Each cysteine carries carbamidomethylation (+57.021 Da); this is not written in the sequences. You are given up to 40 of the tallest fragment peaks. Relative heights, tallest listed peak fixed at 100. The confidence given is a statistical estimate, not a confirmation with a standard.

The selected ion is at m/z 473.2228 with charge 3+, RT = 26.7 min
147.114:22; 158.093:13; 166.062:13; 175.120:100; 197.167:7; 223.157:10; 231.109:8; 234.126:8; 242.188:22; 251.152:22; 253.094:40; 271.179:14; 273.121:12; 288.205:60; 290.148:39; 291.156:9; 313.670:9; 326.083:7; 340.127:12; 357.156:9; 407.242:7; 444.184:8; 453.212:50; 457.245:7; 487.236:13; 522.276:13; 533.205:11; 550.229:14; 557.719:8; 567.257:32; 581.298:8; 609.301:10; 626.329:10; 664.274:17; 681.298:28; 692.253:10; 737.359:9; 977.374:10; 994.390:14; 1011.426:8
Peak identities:
175.120  y1 +R
290.148  y2 +D
453.212  y3 +Y
567.257  y4 +N
681.298  y5 +N
1011.426  y8 +DSQ
407.242  b3 +(carb)-IIH
522.276  b4 +D
609.301  b5 +S
737.359  b6 +Q
158.093  y1-17
273.121  y2-17
550.229  y4-17
664.274  y5-17
994.390  y8-17
242.188  a2
223.157  internal-IH-28
251.152  internal-IH
253.094  internal-HD
340.127  internal-HDS
357.156  internal-QNN
444.184  internal-SQNN
Hits:
  (carb)-IIHDSQNNYDR (confidence 0.90)
Theoretical neutral mass: 1416.6382 Da
Cleavages seen: 8 of 10
Species: Bombyx mori

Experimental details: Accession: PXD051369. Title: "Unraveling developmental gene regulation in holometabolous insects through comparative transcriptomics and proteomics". The sample was prepared from Bombyx mori. Recorded for this sample: material: whole animal; time: egg, freshly laid (white); stage: egg. Proteolytic enzyme: trypsin. Data were collected with HCD fragmentation on Orbitrap Exploris 480.